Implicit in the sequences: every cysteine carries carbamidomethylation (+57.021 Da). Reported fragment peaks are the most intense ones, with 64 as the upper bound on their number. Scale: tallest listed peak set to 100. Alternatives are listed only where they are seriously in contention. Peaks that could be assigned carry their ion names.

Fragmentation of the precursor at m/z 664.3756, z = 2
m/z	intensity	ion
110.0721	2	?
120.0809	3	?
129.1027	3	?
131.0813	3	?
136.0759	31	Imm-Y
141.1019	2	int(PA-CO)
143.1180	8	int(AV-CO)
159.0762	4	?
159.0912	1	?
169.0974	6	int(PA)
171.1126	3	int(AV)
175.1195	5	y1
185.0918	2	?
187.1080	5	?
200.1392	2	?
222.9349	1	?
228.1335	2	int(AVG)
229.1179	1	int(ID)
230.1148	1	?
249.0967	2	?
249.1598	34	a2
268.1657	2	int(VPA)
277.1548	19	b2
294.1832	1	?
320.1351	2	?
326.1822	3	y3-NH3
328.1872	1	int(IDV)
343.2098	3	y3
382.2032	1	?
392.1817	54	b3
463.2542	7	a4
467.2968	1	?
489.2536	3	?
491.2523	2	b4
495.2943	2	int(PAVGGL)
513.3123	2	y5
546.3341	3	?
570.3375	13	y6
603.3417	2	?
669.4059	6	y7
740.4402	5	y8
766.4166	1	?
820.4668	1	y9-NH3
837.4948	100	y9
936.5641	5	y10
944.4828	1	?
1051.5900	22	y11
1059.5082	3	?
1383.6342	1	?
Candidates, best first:
#1 YIDVPAVGGLPAR (prob. 90%)
Theoretical neutral mass: 1326.7296 Da
Precursor error: +5.3 ppm
Intensity explained: 87%
Backbone bonds with an ion: 9 of 12
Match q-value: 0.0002
Protein: Bifunctional protein GAL10 (BJF96_g4974, A0A2J8DBN5)
Protein positions: 285-297
Protein's organism: Verticillium dahliae
Precursor neutral mass: 1326.737 Da

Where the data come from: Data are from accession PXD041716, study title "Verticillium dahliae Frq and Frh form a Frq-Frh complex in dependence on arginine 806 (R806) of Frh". Sample source (organism): Verticillium dahliae JR2. Digestion protease: trypsin. Source instrument: Q Exactive HF. Note that fragments of known charge are reported as if singly charged.